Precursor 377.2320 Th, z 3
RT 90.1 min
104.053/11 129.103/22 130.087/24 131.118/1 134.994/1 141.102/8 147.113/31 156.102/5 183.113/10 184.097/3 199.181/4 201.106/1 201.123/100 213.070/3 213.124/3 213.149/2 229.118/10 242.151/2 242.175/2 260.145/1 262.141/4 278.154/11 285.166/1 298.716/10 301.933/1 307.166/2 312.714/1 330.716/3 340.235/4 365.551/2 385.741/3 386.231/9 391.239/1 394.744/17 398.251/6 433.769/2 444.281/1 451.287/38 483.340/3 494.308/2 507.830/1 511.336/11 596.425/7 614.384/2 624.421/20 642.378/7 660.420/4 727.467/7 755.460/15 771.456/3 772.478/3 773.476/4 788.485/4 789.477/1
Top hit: DLLQRLLMK [99%]
Calculated monoisotopic mass: 1128.6689 Da
Error: +4.7 ppm
Cleavages seen: 7 of 8
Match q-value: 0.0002
Taxon: Mus musculus
Measured neutral mass: 1128.674 Da
Order not shown by the fragments: R5-L6
Peak annotations:
a2: 201.123
y7^2: 451.287
y1: 147.113
y1-NH3: 130.087
y1-H2O: 129.103
y6^2: 394.744
y2: 278.154
internal LLQR: 511.336
Imm-M: 104.053
b2: 229.118
y6-NH3^2: 386.231
internal LQR: 398.251
y6: 788.485
y5: 660.420
y6-NH3: 771.456
y5^2: 330.716
internal LQ: 242.151
y2-H2O: 260.145
y3: 391.239
y8^2: 507.830
internal QR: 285.166

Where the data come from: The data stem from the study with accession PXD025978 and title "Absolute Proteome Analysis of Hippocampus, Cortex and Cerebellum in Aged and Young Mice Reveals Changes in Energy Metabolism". Organism: Mus musculus. Experimental condition: strain: C57BL/10J; extract: SDS lysate, MED FASP LysC and trypsin digest. Proteolytic enzyme: trypsin. Which instrument and fragmentation? Q Exactive HF and HCD.